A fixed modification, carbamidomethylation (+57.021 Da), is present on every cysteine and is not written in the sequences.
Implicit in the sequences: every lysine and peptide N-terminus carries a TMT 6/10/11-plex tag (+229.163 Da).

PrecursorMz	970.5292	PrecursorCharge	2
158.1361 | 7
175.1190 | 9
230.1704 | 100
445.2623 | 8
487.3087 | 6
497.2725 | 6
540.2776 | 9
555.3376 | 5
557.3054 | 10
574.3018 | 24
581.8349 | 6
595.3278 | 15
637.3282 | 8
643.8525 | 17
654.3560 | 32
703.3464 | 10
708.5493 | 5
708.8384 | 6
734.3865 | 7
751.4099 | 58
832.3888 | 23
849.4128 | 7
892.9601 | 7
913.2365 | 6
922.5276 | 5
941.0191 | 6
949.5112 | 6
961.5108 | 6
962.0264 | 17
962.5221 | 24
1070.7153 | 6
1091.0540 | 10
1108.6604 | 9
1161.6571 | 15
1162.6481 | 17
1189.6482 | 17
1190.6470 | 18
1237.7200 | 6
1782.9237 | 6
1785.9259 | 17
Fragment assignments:
| m/z | ion |
|---|---|
| 175.12 | y1 +R |
| 557.31 | y5 |
| 654.36 | y6 +P |
| 751.41 | y7 +P |
| 1108.66 | y8 +K |
| 1237.72 | y9 +E |
| 445.26 | b2 +SQ |
| 574.30 | b3 +E |
| 703.35 | b4 +E |
| 832.39 | b5 +E |
| 1189.65 | b6 +K |
| 595.33 | b6 2+ |
| 643.85 | b7 2+ +P |
| 540.28 | y5-NH3 |
| 637.33 | y6-NH3 |
| 734.39 | y7-NH3 |
| 1161.66 | a6 |
| 487.31 | internal EK |
| 230.17 | cleaved tag |
| 1190.65 | b6 iso1 |
Peptide matches:
#1 SQEEEKPPPPSTR (almost certain)
Mods: only the fixed ones
Formula: C78[13C]8H140N20[15N]2O28
Calculated monoisotopic mass: 1939.0417 Da
Error: +1.1 ppm
Explained intensity: 69%
Bonds covered: 8 of 12
Source protein: Alpha-protein kinase 3 (Alpk3, Q924C5)
Residues: 451-463
Stretches of unproven order: S1-Q2, P9-T12

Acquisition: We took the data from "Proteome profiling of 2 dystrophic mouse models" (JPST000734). The sample was taken from Mus musculus. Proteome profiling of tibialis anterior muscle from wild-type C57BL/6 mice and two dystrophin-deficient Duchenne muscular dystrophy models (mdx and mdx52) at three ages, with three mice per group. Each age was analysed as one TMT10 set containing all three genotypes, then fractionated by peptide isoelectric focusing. Recorded for this sample: strain: C57BL/6 background; material: tibialis anterior muscle; health: mixed: healthy and Duchenne muscular dystrophy models; time: 16 weeks of age; multiplexed genotypes: wild type, mdx, mdx52 (3 mice each); fraction: IEF fraction 70. enzyme=trypsin. Note that the data were acquired on Q Exactive with HCD fragmentation.